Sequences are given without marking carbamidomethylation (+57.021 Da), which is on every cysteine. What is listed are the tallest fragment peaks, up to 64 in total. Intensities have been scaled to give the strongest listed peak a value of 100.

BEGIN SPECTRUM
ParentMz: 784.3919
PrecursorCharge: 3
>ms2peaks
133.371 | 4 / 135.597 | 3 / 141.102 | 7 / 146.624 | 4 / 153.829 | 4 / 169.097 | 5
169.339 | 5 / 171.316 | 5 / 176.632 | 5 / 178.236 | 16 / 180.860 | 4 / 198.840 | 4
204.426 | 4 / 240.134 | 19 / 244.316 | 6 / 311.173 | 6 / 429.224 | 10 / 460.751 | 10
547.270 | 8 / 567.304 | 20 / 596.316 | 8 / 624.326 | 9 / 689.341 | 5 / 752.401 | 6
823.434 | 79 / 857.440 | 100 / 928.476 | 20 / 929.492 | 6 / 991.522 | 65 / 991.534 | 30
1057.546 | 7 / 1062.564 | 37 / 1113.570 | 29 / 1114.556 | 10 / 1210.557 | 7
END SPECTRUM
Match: APAAGAGISGPYTATAGSIGYNEVR (60%)
Observed mass: 2350.154 Da
Fragment annotation: 928.476 = y18 2+, 169.097 = b2 +AP, 240.134 = b3 +A, 311.173 = b4 +A, 1114.556 = b13, 141.102 = a2

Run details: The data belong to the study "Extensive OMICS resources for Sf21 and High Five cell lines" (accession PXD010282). Organisms in this study: Spodoptera frugiperda and Trichoplusia ni. Conditions of this sample: strain: High Five; material: cells; extract: tryptic peptides, high pH reversed-phase prefractionated; method: MaxQuant Andromeda peak list, HCD FTMS. Digestion of the proteins employed trypsin. Processing: isotope clusters collapsed and converted to charge 1; other peaks left as measured.